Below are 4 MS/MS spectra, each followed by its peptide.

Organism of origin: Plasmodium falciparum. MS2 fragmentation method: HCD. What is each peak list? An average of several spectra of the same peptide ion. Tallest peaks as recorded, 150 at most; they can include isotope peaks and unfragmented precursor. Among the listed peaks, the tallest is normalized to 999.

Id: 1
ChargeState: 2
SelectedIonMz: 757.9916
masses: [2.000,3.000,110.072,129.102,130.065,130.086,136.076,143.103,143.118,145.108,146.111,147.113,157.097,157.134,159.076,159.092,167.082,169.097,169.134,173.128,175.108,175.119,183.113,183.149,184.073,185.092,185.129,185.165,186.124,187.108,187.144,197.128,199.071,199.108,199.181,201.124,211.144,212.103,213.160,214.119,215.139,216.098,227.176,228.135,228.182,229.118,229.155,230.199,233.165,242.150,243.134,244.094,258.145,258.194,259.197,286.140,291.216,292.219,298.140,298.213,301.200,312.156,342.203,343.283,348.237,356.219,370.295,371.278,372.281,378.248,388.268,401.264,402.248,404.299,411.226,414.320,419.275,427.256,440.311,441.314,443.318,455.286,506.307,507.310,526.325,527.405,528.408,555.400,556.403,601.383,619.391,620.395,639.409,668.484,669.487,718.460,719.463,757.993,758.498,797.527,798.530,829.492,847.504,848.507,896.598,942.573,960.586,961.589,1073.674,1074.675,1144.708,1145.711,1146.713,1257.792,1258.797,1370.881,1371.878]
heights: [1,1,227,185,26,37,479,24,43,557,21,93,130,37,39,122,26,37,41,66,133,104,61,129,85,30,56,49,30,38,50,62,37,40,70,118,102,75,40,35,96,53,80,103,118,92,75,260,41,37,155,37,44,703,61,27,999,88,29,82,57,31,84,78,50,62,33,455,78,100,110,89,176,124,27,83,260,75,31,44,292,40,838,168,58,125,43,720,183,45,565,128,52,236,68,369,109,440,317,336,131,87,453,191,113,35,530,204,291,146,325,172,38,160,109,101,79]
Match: [+144.1021]-LIALLEVLSQK[+144.1021] [almost certain]
Peak labels:
| m/z | ion |
|---|---|
| 291.216 | y1 |
| 506.307 | y3 |
| 555.400 | b4 |
| 258.194 | b1 |
| 619.391 | y4 |
| 145.108 | whole tag |
| 960.586 | y7 |
| 371.278 | b2 |
| 847.504 | y6 |
| 757.993 | p²⁺ |
| 718.460 | y5 |
| 797.527 | b6 |
| 1144.708 | y9 |
| 758.498 | p²⁺ isotope |
| 1073.674 | y8 |
| 230.199 | a1 |
| 419.275 | y2 |
| 668.484 | b5 |
| 961.589 | y7 isotope |
| 848.507 | y6 isotope |
| 556.403 | b4 isotope |
| 402.248 | y2-NH3 |
| 1145.711 | y9 isotope |
| 507.310 | y3 isotope |
| 1257.792 | y10 |
| 243.134 | LE internal |
| 1074.675 | y8 isotope |
| 798.530 | b6 isotope |
| 620.395 | y4 isotope |
| 527.405 | a4 |
| 201.124 | LS internal |
| 896.598 | b7 |
| 719.463 | y5 isotope |
| 1258.797 | y10 isotope |
| 215.139 | LE-CO internal |
| 229.118 | EV internal |
| 401.264 | y2-H2O |
| 292.219 | y1 isotope |
| 829.492 | y6-H2O |
| 342.203 | LEV internal |
| 414.320 | a3 |
| 298.213 | IAL internal |
| 227.176 | LL internal |
| 372.281 | b2 isotope |
| 343.283 | a2 |
| 427.256 | ALLE internal |
| 199.181 | LL-CO internal |
| 669.487 | b5 isotope |
| 173.128 | LS-CO internal |
| 356.219 | LLE internal |
| 183.113 | LS-H2O internal |
| 259.197 | b1 isotope |
| 185.129 | IA internal |
| 216.098 | SQ internal |
| 185.165 | VL-CO internal |
| 601.383 | y4-H2O |
| 528.408 | a4 isotope |
| 213.160 | VL internal |
| 455.286 | LLEV internal |
| 1146.713 | y9 2nd isotope |
| 157.134 | IA-CO internal |
| 942.573 | y7-H2O |
| 146.111 | whole tag isotope |

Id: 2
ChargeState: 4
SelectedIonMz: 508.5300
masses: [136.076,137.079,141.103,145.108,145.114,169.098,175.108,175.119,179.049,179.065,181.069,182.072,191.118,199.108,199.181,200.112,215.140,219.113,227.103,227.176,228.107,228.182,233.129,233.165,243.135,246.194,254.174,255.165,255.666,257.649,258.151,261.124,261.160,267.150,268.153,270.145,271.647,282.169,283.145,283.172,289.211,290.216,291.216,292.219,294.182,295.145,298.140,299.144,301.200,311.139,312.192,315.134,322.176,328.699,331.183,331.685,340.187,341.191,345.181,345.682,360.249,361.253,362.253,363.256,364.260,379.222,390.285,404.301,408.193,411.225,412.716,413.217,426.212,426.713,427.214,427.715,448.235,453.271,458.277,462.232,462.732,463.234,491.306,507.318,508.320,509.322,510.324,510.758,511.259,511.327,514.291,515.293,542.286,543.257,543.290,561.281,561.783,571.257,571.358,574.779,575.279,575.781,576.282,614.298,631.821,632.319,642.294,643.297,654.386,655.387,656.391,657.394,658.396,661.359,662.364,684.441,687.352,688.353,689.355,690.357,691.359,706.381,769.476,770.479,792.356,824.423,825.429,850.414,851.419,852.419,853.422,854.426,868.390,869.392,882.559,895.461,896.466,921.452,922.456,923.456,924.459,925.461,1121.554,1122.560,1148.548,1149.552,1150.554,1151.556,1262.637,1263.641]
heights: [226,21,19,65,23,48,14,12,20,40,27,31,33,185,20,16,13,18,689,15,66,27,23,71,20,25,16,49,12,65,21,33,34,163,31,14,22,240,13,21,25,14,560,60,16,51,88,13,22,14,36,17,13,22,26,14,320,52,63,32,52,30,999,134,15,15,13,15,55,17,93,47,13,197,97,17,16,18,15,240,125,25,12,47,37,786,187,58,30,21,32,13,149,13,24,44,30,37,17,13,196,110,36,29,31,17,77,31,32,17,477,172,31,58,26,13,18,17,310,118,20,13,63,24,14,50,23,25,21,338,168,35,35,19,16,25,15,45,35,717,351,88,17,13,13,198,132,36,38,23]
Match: [+144.1021]-HPYFYAPELLFFAK[+144.1021] [almost certain]
Peak labels:
| m/z | ion |
|---|---|
| 362.253 | y2 |
| 923.456 | b6 |
| 227.103 | PE internal |
| 291.216 | y1 |
| 656.391 | y4 |
| 924.459 | b6 isotope |
| 852.419 | b5 |
| 340.187 | PEL internal |
| 689.355 | b4 |
| 462.232 | b6²⁺ |
| 282.169 | b1 |
| 136.076 | imm(Y) |
| 1149.552 | b8 |
| 426.713 | b5²⁺ |
| 575.279 | b8²⁺ |
| 199.108 | PE-CO internal |
| 657.394 | y4 isotope |
| 853.422 | b5 isotope |
| 267.150 | FF-CO internal |
| 542.286 | b3 |
| 363.256 | y2 isotope |
| 1150.554 | b8 isotope |
| 462.732 | b6²⁺ isotope |
| 690.357 | b4 isotope |
| 575.781 | b8²⁺ isotope |
| 427.214 | b5²⁺ isotope |
| 298.140 | APE internal |
| 925.461 | b6 2nd isotope |
| 642.294 | PYFYA internal |
| 233.165 | LF-CO internal |
| 228.107 | PE internal isotope |
| 145.108 | whole tag |
| 345.181 | b4²⁺ |
| 769.476 | y5 |
| 292.219 | y1 isotope |
| 510.758 | b7²⁺ |
| 661.359 | a4 |
| 408.193 | PYF internal |
| 341.191 | PEL internal isotope |
| 295.145 | FF internal |
| 824.423 | a5 |
| 255.165 | y3²⁺ |
| 169.098 | AP internal |
| 1262.637 | b9 |
| 571.257 | PYFY internal |
| 1151.556 | b8 2nd isotope |
| 576.282 | b8²⁺ 2nd isotope |
| 854.426 | b5 2nd isotope |
| 261.160 | LF internal |
| 191.118 | FA-CO internal |
| 261.124 | PY internal |
| 345.682 | b4²⁺ isotope |
| 514.291 | a3 |
| 631.821 | b9²⁺ |
| 658.396 | y4 2nd isotope |
| 268.153 | FF-CO internal isotope |
| 643.297 | PYFYA internal isotope |
| 511.259 | b7²⁺ isotope |
| 662.364 | a4 isotope |
| 463.234 | b6²⁺ 2nd isotope |
| 895.461 | a6 |
| 543.290 | b3 isotope |
| 770.479 | y5 isotope |
| 233.129 | PY-CO internal |
| 1263.641 | b9 isotope |
| 825.429 | a5 isotope |
| 328.699 | y4²⁺ |
| 271.647 | b3²⁺ |
| 283.172 | b1 isotope |
| 137.079 | imm(Y) isotope |
| 199.181 | LL-CO internal |
| 243.135 | EL internal |
| 691.359 | b4 2nd isotope |
| 141.103 | AP-CO internal |
| 453.271 | PELL internal |
| 219.113 | FA internal |
| 427.715 | b5²⁺ 2nd isotope |
| 632.319 | b9²⁺ isotope |
| 1121.554 | a8 |
| 411.225 | APEL internal |
| 882.559 | y6 |
| 200.112 | PE-CO internal isotope |
| 254.174 | a1 |
| 364.260 | y2 2nd isotope |
| 227.176 | LL internal |
| 379.222 | b2 |
| 896.466 | a6 isotope |
| 311.139 | YF internal |
| 215.140 | EL-CO internal |
| 299.144 | APE internal isotope |
| 322.176 | PEL-H2O internal |
| 1122.560 | a8 isotope |
| 283.145 | YF-CO internal |
| 515.293 | a3 isotope |
| 255.666 | y3²⁺ isotope |
| 491.306 | y3-H2O |

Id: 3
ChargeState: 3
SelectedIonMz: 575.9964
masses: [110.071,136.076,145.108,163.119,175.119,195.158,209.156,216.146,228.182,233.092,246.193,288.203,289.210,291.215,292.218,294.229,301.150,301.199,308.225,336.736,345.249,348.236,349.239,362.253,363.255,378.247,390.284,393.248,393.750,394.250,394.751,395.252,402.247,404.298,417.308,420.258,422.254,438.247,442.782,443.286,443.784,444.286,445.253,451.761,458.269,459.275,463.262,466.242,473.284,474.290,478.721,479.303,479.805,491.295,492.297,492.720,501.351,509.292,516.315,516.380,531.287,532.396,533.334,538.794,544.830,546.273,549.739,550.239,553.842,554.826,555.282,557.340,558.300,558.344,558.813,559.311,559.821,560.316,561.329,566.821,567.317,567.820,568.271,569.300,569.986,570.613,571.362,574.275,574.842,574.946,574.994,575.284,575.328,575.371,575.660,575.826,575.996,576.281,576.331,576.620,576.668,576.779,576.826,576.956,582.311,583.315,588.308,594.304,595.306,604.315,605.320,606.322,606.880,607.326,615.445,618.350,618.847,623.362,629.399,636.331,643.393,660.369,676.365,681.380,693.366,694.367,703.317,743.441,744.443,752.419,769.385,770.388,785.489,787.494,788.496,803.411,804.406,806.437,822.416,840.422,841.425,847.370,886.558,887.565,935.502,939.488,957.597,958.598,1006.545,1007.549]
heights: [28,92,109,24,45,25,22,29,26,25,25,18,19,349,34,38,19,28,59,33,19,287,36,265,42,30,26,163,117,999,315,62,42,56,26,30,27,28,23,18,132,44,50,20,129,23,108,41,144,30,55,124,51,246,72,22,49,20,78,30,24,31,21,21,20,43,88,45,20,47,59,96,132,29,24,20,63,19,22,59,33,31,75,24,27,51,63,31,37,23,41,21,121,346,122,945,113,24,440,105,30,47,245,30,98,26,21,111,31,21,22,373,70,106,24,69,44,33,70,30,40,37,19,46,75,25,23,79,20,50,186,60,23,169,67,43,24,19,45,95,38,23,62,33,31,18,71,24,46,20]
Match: [+144.1021]-K[+144.1021]VVGDVAYDEAK[+144.1021] [almost certain]
Peak labels:
| m/z | ion |
|---|---|
| 394.250 | b5²⁺ |
| 606.322 | y4 |
| 291.215 | y1 |
| 394.751 | b5²⁺ isotope |
| 362.253 | y2 |
| 491.295 | y3 |
| 769.385 | y5 |
| 787.494 | b5 |
| 473.284 | y3-H2O |
| 443.784 | b6²⁺ |
| 479.303 | b7²⁺ |
| 575.996 | p³⁺ |
| 145.108 | whole tag |
| 607.326 | y4 isotope |
| 840.422 | y6 |
| 136.076 | imm(Y) |
| 492.297 | y3 isotope |
| 957.597 | b7 |
| 618.350 | b9²⁺ |
| 788.496 | b5 isotope |
| 886.558 | b6 |
| 395.252 | b5²⁺ 2nd isotope |
| 770.388 | y5 isotope |
| 308.225 | b3²⁺ |
| 479.805 | b7²⁺ isotope |
| 822.416 | y6-H2O |
| 618.847 | b9²⁺ isotope |
| 444.286 | b6²⁺ isotope |
| 363.255 | y2 isotope |
| 841.425 | y6 isotope |
| 292.218 | y1 isotope |
| 887.565 | b6 isotope |
| 336.736 | b4²⁺ |
| 474.290 | y3-H2O isotope |
| 516.380 | b2 |
| 417.308 | b1 |
| 958.598 | b7 isotope |
| 615.445 | b3 |
| 209.156 | b1²⁺ |
| 588.308 | y4-H2O |
| 939.488 | y7 |

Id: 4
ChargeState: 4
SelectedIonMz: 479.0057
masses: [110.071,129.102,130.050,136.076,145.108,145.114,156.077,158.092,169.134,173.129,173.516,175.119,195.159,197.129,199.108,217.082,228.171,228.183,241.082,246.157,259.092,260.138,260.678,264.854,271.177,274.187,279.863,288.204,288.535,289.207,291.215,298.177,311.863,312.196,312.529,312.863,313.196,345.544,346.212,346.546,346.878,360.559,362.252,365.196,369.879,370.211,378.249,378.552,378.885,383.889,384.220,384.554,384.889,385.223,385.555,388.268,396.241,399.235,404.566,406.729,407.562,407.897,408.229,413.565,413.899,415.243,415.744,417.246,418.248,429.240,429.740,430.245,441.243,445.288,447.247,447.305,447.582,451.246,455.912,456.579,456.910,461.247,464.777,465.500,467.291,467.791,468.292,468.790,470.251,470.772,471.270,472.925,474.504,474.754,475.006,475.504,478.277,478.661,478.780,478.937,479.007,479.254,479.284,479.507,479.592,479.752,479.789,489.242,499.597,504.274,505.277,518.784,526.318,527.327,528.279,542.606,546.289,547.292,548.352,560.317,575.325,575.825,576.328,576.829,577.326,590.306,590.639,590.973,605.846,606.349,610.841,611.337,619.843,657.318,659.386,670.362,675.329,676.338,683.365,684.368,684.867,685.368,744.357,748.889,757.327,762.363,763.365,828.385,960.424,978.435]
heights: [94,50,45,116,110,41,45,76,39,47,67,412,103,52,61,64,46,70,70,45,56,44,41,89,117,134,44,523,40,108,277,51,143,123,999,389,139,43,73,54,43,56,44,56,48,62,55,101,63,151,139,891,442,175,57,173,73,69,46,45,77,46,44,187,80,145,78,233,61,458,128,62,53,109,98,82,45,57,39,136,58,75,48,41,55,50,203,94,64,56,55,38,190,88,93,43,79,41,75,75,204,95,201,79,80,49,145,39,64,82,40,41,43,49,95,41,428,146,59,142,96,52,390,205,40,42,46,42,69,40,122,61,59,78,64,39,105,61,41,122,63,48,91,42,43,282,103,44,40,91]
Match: [+144.1021]-K[+144.1021]MK[+144.1021]DTDSEEEIR [almost certain]
Peak labels:
| m/z | ion |
|---|---|
| 312.529 | b4³⁺ |
| 384.554 | b6³⁺ |
| 288.204 | y2 |
| 384.889 | b6³⁺ isotope |
| 546.289 | y4 |
| 175.119 | y1 |
| 576.328 | b6²⁺ |
| 312.863 | b4³⁺ isotope |
| 762.363 | y6 |
| 417.246 | y3 |
| 576.829 | b6²⁺ isotope |
| 479.007 | p⁴⁺ |
| 468.292 | b4²⁺ |
| 474.504 | p-H2O⁴⁺ |
| 413.565 | b7³⁺ |
| 385.223 | b6³⁺ 2nd isotope |
| 547.292 | y4 isotope |
| 313.196 | b4³⁺ 2nd isotope |
| 456.579 | b8³⁺ |
| 274.187 | b3³⁺ |
| 610.841 | b7-H2O²⁺ |
| 684.368 | b8²⁺ |
| 271.177 | y2-NH3 |
| 145.108 | whole tag |
| 289.207 | y2 isotope |
| 675.329 | y5 |
| 763.365 | y6 isotope |
| 528.279 | y4-H2O |
| 479.254 | p⁴⁺ isotope |
| 468.790 | b4²⁺ isotope |
| 475.006 | p-NH3⁴⁺ isotope |
| 744.357 | y6-H2O |
| 978.435 | y8 |
| 474.754 | p-NH3⁴⁺ |
| 413.899 | b7³⁺ isotope |
| 479.507 | p⁴⁺ 2nd isotope |
| 657.318 | y5-H2O |
| 158.092 | y1-NH3 |
| 346.212 | b5³⁺ |
| 241.082 | EE-H2O internal |
| 399.235 | y3-H2O |
| 217.082 | DT internal |
| 499.597 | b9³⁺ |
| 684.867 | b8²⁺ isotope |
| 418.248 | y3 isotope |
| 611.337 | b7-H2O²⁺ isotope |
| 676.338 | y5 isotope |
| 548.352 | b2 |
| 619.843 | b7²⁺ |
| 456.910 | b8³⁺ isotope |
| 385.555 | b6³⁺ 3rd isotope |
| 259.092 | EE internal |
| 346.546 | b5³⁺ isotope |
| 479.752 | p⁴⁺ 3rd isotope |
| 685.368 | b8²⁺ 2nd isotope |
| 346.878 | b5³⁺ 2nd isotope |
| 748.889 | b9²⁺ |
| 542.606 | b10³⁺ |
| 960.424 | y8-H2O |
| 577.326 | b6²⁺ 2nd isotope |